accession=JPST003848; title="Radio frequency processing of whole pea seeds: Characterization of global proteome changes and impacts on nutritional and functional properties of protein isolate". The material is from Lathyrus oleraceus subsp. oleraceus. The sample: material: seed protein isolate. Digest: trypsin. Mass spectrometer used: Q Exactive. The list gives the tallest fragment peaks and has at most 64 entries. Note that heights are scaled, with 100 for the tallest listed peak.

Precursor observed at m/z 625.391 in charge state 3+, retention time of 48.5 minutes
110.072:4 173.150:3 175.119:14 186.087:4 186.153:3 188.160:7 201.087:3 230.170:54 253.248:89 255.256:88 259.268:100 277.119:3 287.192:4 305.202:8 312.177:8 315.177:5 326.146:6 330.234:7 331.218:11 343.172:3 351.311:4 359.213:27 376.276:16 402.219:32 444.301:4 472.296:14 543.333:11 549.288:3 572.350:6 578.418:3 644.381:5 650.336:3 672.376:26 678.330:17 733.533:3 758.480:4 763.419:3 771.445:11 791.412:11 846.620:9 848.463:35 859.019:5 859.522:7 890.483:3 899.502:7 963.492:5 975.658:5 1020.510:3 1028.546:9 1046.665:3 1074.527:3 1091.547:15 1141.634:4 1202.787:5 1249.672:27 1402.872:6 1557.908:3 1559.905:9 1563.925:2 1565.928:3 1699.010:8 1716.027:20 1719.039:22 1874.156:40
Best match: [+229.1629]-EIAEVQELK[+229.1629]K[+229.1629] (confident, 99%)
PTMs: a TMT 6/10/11-plex tag on the N-terminus, a TMT 6/10/11-plex tag on K9 and a TMT 6/10/11-plex tag on K10
Formula: C76[13C]12H151N16[15N]3O24
Monoisotopic mass: 1873.1493 Da
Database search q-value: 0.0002
Order not fixed by the main ion series: none
Interpreted peaks:
110.072 4 unassigned
173.150 3 unassigned
175.119 14 unassigned
186.087 4 unassigned
186.153 3 unassigned
188.160 7 unassigned
201.087 3 unassigned
230.170 54 cleaved tag
253.248 89 unassigned
255.256 88 unassigned
259.268 100 unassigned
277.119 3 unassigned
287.192 4 unassigned
305.202 8 unassigned
312.177 8 unassigned
315.177 5 unassigned
326.146 6 unassigned
330.234 7 unassigned
331.218 11 a1
343.172 3 unassigned
351.311 4 unassigned
359.213 27 b1
376.276 16 y1
402.219 32 unassigned
444.301 4 a2
472.296 14 b2
543.333 11 b3
549.288 3 unassigned
572.350 6 unassigned
578.418 3 unassigned
644.381 5 a4
650.336 3 unassigned
672.376 26 b4
678.330 17 unassigned
733.533 3 y2
758.480 4 y9++
763.419 3 unassigned
771.445 11 b5
791.412 11 unassigned
846.620 9 y3
848.463 35 unassigned
859.019 5 unassigned
859.522 7 unassigned
890.483 3 unassigned
899.502 7 b6
963.492 5 unassigned
975.658 5 y4
1020.510 3 unassigned
1028.546 9 b7
1046.665 3 unassigned
1074.527 3 unassigned
1091.547 15 unassigned
1141.634 4 b8
1202.787 5 y6
1249.672 27 unassigned
1402.872 6 y8
1557.908 3 unassigned
1559.905 9 unassigned
1563.925 2 unassigned
1565.928 3 unassigned
1699.010 8 unassigned
1716.027 20 unassigned
1719.039 22 unassigned
1874.156 40 prec
Another precursor seems to contribute: [+229.1629]-GDFELVGQR, 2+, precursor 625.34. Ions: y1 175.119, b2 402.219, b3 549.288, y5 572.350, b4 678.330, b5 791.412, y7 848.463, b6 890.483, y8 963.492